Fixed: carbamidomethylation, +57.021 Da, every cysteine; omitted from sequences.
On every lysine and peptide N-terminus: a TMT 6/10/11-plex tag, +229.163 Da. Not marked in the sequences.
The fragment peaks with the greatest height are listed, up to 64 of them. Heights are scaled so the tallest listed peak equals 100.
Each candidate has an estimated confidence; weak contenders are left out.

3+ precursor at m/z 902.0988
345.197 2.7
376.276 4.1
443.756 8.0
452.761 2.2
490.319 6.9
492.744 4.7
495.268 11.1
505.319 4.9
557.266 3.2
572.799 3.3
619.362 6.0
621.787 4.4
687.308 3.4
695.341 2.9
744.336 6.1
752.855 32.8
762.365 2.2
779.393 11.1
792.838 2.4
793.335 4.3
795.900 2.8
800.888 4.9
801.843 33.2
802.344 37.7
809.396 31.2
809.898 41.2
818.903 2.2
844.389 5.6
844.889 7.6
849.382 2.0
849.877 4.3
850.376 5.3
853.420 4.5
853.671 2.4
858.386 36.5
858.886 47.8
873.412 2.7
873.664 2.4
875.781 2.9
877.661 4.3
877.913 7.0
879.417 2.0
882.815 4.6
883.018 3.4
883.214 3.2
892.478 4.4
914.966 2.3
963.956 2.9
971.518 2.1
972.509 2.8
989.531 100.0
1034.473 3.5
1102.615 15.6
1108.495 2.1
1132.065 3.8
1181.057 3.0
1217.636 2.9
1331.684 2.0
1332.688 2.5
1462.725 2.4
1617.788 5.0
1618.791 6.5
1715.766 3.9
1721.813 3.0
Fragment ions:
376.276	y1+
490.319	y2+
619.362	y3+
779.393	y4+
892.478	y5+
989.531	y6+
495.268	y6++
1102.615	y7+
1217.636	y8+
1331.684	y9+
1462.725	y10+
345.197	b1+
492.744	b4++
557.266	b5++
621.787	b6++
687.308	b7++
744.336	b8++
801.843	b9++
1715.766	b10+
858.386	b10++
762.365	y4-NH3+
971.518	y6-H2O+
972.509	y6-NH3+
443.756	b4-H3PO4++
572.799	b6-H3PO4++
695.341	b8-H3PO4++
752.855	b9-H3PO4++
792.838	b9-H2O++
793.335	b9-NH3++
1617.788	b10-H3PO4+
809.396	b10-H3PO4++
849.382	b10-H2O++
849.877	b10-NH3++
802.344	b9++ iso1
809.898	b10-H3PO4++ iso1
850.376	b10-NH3++ iso1
858.886	b10++ iso1
1332.688	y9+ iso1
1618.791	b10-H3PO4+ iso1
Rank 1: DKS[Phospho]DEEMNDIPLCENK, probability 99%
Precursor error: +0.2 ppm | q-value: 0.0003 | Neutral mass: 2703.275 Da | Stretches of unproven order: K2-D4

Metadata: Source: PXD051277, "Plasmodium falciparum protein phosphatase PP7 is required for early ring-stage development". The sample is from Plasmodium falciparum 3D7. The sample: strain: 3D7 DiCre PP7-HA:loxP; material: schizonts (saponin-lysed parasite pellet); medium: RPMI 1640 with Albumax II in human erythrocytes; extract: SMOAC phosphopeptide enrichment, basic reversed-phase fractionation; tmt channels: vehicle (DMSO) vs rapamycin-induced PP7 disruption, 5 each; fraction: fraction 4. The sample was digested using trypsin. Mass spectrometer Orbitrap Eclipse, fragmentation CID.